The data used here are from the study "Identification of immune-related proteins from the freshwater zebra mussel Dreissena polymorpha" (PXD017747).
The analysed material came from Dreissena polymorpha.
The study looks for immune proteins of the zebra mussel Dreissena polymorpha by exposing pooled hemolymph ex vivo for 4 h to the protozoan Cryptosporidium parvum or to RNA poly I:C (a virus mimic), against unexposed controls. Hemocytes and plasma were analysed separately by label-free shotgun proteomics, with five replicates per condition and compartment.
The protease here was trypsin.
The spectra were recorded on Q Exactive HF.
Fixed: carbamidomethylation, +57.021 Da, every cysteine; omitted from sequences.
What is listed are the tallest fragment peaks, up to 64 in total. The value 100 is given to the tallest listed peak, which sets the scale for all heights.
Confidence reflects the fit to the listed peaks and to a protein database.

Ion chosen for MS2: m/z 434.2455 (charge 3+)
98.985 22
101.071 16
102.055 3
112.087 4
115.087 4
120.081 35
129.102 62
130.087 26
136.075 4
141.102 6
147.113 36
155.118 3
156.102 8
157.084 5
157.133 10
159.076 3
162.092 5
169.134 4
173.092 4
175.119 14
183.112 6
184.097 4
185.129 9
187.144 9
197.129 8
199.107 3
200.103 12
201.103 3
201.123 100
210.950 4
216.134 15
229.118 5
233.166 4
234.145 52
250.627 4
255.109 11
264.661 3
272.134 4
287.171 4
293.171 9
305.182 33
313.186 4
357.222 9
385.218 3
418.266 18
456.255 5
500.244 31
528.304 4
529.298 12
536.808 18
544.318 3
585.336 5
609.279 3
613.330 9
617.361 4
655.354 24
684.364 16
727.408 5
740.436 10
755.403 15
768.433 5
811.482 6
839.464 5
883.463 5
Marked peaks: 147.113 = y1 +K, 234.145 = y2 +S, 305.182 = y3 +A, 418.266 = y4 +I, 617.361 = y6 +AQ, 536.808 = y10^2, 229.118 = b2 +DL, 500.244 = b4 +DR, 250.627 = b4^2, 613.330 = b5 +I, 684.364 = b6 +A, 755.403 = b7 +A, 883.463 = b8 +Q, 129.102 = y1-H2O, 130.087 = y1-NH3, 216.134 = y2-H2O, 287.171 = y3-H2O, 529.298 = y5-NH3, 264.661 = y5-H2O^2, 201.123 = a2, 585.336 = a5, 727.408 = a7, 157.133 = int(IA-CO), 159.076 = int(AS), 185.129 = int(IA), 200.103 = int(AQ), 272.134 = int(DR), 313.186 = int(AQI), 385.218 = int(LDR), 456.255 = int(DRIA), 101.071 = Imm-Q, 112.087 = Imm-R-NH3
Potential peptides:
1. DLDRIAAQIASK | 99%
Formula: C55H97N17O19
Monoisotopic mass: 1299.7147 Da
Cleavages seen: 9 of 11
Protein: Small ribosomal subunit protein eS19 (DPMN_076934, A0A9D3YP01)
Protein positions: 311-322
Observed mass: 1299.715 Da